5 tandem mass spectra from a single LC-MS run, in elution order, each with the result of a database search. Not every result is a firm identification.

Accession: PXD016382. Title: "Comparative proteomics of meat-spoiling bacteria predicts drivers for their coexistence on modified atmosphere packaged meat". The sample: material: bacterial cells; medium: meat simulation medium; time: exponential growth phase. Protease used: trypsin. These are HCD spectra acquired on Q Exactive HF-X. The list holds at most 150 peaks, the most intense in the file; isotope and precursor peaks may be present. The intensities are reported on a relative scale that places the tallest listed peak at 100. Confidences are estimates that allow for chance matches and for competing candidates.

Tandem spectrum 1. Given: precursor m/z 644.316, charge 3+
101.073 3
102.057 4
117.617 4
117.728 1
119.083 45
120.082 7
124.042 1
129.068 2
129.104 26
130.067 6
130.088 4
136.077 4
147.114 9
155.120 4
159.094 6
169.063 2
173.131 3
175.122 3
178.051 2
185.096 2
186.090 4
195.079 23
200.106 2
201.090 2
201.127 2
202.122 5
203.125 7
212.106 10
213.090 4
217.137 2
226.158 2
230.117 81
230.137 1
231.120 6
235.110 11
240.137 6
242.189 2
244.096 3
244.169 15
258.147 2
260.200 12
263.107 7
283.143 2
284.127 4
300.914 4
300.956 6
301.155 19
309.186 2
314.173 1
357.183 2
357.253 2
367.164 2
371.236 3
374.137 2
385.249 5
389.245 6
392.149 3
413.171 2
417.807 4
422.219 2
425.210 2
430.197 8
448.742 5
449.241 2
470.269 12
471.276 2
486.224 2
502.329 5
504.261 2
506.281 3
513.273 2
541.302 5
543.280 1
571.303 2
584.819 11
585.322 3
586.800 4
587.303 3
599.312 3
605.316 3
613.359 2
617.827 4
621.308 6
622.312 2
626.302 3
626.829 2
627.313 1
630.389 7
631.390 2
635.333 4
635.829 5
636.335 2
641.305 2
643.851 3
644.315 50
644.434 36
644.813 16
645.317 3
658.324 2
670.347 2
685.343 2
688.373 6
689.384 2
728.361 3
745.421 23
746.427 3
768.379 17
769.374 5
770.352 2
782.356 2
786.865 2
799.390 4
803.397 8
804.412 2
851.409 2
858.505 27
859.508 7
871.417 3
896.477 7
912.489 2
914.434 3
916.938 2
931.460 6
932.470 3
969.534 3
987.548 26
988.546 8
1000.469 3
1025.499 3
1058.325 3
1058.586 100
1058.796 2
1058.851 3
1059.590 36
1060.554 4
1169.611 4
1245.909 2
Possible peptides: {"VMKPDNWEQDFAPEPK": 0.90}
Explained intensity: 19%
Cleavages seen: 11 of 15
Peak labels:
147.114	y1
244.169	y2
470.269	y4
541.302	y5
688.373	y6
803.397	y7
931.460	y8
786.865	y13++
571.303	b5
685.343	b6
871.417	b7
1000.469	b8
129.104	y1-H2O
130.088	y1-NH3
226.158	y2-H2O
914.434	y8-NH3
203.125	a2
644.315	p+++
101.073	Q immonium
102.057	E immonium
120.082	F immonium
159.094	W immonium
471.276	y4 isotope
932.470	y8 isotope
Probably co-isolated: TQAELDQLELK, charge 2, m/z 644.35; its peaks: b2 230.117, y2 260.200, b3 301.155, y3 389.245, b4 430.197, y4 502.329, b5 543.280, y5 630.389, y6 745.421, y7 858.505, y8 987.548, y9 1058.586

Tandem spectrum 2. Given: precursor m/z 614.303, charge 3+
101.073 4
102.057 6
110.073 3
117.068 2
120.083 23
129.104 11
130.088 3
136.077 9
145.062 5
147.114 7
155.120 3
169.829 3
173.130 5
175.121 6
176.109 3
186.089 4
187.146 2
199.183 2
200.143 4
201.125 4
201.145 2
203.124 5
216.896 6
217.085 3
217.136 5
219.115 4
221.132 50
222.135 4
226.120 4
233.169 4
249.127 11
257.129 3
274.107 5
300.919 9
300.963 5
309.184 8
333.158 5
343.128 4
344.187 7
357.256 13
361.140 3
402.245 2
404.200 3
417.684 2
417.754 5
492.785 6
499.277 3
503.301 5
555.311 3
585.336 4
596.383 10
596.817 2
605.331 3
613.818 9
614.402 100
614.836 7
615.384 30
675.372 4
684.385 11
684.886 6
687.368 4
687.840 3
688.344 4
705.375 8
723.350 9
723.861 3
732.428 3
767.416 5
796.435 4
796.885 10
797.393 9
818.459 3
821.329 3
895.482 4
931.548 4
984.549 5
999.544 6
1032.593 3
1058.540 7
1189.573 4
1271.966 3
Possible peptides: {"TFFANAMYQYSQNKK": 0.98}
Explained intensity: 32%
Cleavages seen: 8 of 14
Protein's organism: Carnobacterium divergens
Peak labels:
147.114	y1
767.416	y6
895.482	y7
1058.540	y8
1189.573	y9
687.840	y11++
723.350	y12++
796.885	y13++
249.127	b2
129.104	y1-H2O
130.088	y1-NH3
221.132	a2
257.129	int(ANA)
333.158	int(FAN)
404.200	int(FANA)
101.073	Q immonium
120.083	F immonium
136.077	Y immonium
222.135	a2 isotope
688.344	y11++ isotope
797.393	y13++ isotope

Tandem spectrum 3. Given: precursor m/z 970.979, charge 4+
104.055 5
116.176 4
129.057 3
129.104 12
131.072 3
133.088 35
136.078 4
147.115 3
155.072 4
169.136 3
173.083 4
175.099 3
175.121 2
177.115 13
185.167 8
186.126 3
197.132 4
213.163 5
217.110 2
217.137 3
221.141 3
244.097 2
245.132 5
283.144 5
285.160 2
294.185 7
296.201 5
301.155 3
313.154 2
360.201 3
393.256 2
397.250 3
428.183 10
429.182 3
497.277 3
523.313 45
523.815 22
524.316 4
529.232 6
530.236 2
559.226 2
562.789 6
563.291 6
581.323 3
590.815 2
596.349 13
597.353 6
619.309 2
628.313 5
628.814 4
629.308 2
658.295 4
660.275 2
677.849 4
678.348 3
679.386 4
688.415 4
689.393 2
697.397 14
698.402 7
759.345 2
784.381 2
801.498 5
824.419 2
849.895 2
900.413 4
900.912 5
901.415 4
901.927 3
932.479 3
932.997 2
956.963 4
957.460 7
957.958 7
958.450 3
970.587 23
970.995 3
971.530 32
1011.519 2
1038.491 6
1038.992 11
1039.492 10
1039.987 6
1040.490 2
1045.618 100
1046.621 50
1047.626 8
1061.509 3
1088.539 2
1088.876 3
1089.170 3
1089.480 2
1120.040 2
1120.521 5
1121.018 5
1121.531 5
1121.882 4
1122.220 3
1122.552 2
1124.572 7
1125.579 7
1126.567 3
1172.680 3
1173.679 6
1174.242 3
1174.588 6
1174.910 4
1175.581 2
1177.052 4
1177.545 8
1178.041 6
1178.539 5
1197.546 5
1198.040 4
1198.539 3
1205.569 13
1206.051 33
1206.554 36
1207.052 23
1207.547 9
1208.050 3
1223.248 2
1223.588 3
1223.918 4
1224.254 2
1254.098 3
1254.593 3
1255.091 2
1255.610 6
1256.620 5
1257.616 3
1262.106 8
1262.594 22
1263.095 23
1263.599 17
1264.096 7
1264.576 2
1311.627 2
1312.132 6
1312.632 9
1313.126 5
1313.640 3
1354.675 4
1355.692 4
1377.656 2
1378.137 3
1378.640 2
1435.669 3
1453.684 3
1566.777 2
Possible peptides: unidentified

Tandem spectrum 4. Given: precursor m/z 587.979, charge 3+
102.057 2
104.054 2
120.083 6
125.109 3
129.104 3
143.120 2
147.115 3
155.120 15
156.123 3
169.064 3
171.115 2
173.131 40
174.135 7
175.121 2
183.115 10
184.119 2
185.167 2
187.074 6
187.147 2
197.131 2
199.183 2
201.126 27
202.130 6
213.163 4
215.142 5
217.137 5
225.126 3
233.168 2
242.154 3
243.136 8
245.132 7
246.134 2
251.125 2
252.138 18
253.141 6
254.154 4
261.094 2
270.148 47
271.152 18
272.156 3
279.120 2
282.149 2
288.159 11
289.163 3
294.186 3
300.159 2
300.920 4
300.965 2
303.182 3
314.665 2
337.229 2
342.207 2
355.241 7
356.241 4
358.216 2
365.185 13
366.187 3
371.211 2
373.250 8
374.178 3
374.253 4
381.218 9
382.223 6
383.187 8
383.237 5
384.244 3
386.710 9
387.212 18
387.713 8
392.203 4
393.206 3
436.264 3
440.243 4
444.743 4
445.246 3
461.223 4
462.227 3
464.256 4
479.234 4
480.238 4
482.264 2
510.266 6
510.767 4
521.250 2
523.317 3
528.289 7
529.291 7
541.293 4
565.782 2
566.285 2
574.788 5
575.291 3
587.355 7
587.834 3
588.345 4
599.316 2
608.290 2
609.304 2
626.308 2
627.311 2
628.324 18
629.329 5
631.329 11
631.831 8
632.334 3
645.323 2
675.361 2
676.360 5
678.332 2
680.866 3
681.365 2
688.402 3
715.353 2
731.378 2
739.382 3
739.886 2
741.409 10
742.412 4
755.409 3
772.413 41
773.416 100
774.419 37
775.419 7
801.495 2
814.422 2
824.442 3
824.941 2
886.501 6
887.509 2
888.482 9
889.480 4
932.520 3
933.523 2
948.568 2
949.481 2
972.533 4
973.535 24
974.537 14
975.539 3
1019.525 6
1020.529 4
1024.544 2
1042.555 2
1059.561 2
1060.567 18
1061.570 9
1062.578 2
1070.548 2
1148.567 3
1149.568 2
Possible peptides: unknown

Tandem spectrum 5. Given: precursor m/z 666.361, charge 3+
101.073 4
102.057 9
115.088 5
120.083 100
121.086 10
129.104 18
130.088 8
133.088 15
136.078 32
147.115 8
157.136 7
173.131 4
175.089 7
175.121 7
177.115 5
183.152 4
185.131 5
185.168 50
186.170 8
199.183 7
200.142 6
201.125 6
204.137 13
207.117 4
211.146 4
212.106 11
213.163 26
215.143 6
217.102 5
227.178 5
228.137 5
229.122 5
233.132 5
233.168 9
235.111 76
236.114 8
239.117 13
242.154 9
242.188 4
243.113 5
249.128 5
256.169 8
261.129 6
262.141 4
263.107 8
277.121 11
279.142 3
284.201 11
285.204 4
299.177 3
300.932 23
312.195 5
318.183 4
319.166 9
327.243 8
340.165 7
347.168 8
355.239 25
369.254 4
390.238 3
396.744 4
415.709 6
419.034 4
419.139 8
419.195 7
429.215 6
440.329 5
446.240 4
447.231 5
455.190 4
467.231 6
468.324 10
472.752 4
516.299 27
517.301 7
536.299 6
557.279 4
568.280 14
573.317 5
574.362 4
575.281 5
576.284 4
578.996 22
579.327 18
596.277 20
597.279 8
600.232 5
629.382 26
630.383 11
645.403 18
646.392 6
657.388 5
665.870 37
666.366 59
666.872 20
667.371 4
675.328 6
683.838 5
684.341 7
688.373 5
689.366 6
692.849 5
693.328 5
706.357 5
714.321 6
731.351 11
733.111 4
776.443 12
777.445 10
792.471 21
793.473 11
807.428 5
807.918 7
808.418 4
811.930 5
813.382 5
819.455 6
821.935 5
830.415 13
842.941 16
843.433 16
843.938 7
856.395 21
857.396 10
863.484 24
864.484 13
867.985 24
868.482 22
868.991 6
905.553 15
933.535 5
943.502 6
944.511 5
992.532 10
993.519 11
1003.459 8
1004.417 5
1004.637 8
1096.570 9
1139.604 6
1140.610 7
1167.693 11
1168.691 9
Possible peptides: {"DFPNQDIYVLFAALKDK": 0.90}
Explained intensity: 32%
Cleavages seen: 11 of 16
Protein's organism: Carnobacterium divergens
Peak labels:
147.115	y1
262.141	y2
390.238	y3
574.362	y5
645.403	y6
792.471	y7
396.744	y7++
905.553	y8
1004.637	y9
1167.693	y10
819.455	y14++
867.985	y15++
578.996	y15+++
263.107	b2
129.104	y1-H2O
130.088	y1-NH3
235.111	a2
256.169	int(AAL)
340.165	int(PNQ)
568.280	int(PNQDI)
101.073	Q immonium
120.083	F immonium
136.078	Y immonium
121.086	F immonium isotope
236.114	a2 isotope
579.327	y15+++ isotope
793.473	y7 isotope
868.482	y15++ isotope
1168.691	y10 isotope